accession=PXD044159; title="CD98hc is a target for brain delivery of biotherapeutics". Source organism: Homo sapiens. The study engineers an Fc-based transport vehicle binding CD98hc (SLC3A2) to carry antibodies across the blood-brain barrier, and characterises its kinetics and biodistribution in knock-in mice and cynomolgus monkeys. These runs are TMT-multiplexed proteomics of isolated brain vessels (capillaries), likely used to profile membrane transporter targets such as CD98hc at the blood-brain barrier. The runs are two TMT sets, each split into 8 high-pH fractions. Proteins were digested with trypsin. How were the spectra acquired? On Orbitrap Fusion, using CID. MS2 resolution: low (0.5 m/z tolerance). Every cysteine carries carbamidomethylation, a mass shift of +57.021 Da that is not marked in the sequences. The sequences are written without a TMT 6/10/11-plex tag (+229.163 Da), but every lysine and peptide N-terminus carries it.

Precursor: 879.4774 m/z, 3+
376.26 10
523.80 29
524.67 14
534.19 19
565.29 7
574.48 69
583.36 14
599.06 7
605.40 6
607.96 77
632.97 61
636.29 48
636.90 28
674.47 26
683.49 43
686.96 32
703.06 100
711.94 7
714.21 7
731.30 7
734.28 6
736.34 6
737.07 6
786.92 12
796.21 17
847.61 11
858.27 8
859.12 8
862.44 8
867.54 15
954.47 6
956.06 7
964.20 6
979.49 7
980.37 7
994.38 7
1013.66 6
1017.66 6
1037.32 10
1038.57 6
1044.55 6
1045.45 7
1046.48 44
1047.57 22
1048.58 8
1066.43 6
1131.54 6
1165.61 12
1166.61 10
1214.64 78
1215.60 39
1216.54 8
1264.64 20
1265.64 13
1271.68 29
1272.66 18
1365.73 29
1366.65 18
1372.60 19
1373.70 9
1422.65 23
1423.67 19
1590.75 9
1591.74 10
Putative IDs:
#1 SVDSLTFSVVTGPAPSQEAGTK	0.99
Theoretical neutral mass: 2635.4111 Da
Mass error: -0.3 ppm
Explained intensity: 79%
Backbone bonds with an ion: 13 of 21
From protein: Protein-glutamine gamma-glutamyltransferase 2 (TGM2, P21980)
Species: Homo sapiens
Precursor neutral mass: 2635.410 Da
Fragment annotation: 376.26 is y1 | 523.80 is y8^2+ | 534.19 is y3 | 583.36 is b9^2+ | 605.40 is y4 | 607.96 is y10^2+ | 632.97 is b10^2+ | 636.29 is y11^2+ | 674.47 is b11-H2O^2+ | 683.49 is b11^2+ | 686.96 is y12^2+ | 703.06 is b12-H2O^2+ | 711.94 is b12^2+ | 731.30 is b5 | 734.28 is y5 | 736.34 is y13^2+ | 786.92 is b14-H2O^2+ | 796.21 is b14^2+ | 862.44 is y6 | 979.49 is b7 | 1038.57 is a8 | 1044.55 is y19-H2O^2+ | 1046.48 is y8 | 1047.57 is y8 M+1 | 1066.43 is b8 | 1165.61 is b9 | 1166.61 is b9 M+1 | 1214.64 is y10 | 1215.60 is y10 M+1 | 1264.64 is b10 | 1265.64 is b10 M+1 | 1271.68 is y11 | 1272.66 is y11 M+1 | 1365.73 is b11 | 1366.65 is b11 M+1 | 1372.60 is y12 | 1373.70 is y12 M+1 | 1422.65 is b12 | 1423.67 is b12 M+1 | 1590.75 is b14 | 1591.74 is b14 M+1